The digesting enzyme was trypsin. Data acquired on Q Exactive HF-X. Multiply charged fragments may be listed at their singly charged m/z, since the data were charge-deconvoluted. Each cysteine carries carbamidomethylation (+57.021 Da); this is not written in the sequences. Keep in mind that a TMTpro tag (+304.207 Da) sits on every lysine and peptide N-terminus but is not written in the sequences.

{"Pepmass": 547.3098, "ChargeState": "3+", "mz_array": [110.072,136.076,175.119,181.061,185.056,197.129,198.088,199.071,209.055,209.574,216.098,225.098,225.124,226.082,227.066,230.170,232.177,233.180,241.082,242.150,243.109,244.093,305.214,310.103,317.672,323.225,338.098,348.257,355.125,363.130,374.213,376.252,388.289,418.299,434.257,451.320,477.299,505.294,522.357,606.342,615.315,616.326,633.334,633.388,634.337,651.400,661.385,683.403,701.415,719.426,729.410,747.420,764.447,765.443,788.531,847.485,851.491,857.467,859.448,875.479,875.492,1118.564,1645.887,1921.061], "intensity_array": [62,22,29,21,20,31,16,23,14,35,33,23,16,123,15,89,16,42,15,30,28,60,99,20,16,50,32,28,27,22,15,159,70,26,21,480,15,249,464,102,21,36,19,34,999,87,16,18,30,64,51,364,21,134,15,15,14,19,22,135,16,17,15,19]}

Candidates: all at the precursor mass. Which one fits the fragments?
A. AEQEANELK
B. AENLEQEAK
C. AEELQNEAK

Option C: AEELQNEAK. Count the b and y ions that match: 3 for A, 6 for B and 10 for C.

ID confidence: confident, 99%
Assignments:
internal NE-CO: 216.098
internal NE-H2O: 226.082
internal LQ: 242.150
internal QN: 243.109
internal NE: 244.093
whole tag: 305.214
a1+: 348.257
b1+: 376.252
y1+: 451.320
a2+: 477.299
b2+: 505.294
y2+: 522.357
a3+: 606.342
b3-H2O+: 616.326
y3-H2O+: 633.388
b3+: 634.337
y3+: 651.400
a4+: 719.426
b4-H2O+: 729.410
b4+: 747.420
y4+: 765.443
a5+: 847.485
b5-H2O+: 857.467
b5+: 875.479
y5-H2O+: 875.492
b7+: 1118.564